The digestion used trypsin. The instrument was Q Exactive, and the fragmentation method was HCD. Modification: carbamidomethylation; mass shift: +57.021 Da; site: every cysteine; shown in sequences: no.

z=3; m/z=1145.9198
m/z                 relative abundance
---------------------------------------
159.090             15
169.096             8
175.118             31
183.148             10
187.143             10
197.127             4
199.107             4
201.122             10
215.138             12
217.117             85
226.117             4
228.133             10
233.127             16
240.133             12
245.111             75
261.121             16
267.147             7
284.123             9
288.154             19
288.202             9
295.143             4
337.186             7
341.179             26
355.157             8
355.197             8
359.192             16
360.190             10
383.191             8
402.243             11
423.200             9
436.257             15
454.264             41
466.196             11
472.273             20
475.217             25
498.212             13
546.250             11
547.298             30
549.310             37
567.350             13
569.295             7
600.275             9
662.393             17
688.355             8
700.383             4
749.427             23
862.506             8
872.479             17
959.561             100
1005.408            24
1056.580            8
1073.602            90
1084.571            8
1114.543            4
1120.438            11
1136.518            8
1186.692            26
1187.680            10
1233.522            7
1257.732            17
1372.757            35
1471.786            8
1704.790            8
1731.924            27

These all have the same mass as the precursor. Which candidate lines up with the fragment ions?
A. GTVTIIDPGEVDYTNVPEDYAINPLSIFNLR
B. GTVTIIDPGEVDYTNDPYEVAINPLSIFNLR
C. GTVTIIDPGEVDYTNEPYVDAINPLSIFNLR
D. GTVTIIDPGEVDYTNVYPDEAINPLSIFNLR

The answer is C.

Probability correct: 0.99
Fragment matches: 175.118 (y1); 288.202 (y2); 402.243 (y3); 549.310 (y4); 662.393 (y5); 749.427 (y6); 862.506 (y7); 959.561 (y8); 1073.602 (y9); 1186.692 (y10); 1257.732 (y11); 1372.757 (y12); 1731.924 (y15); 359.192 (b4); 472.273 (b5); 700.383 (b7); 1704.790 (b16); 1056.580 (y9-17); 240.133 (b3-18); 341.179 (b4-18); 454.264 (b5-18); 567.350 (b6-18); 187.143 (TI-28 internal); 197.127 (TI-18 internal); 201.122 (TV internal); 215.138 (TI internal); 228.133 (IN internal); 233.127 (PY-28 internal); 261.121 (PY internal); 284.123 (PGE internal); 360.190 (PYV internal); 383.191 (IDPG internal); 475.217 (PYVD internal); 546.250 (PYVDA internal)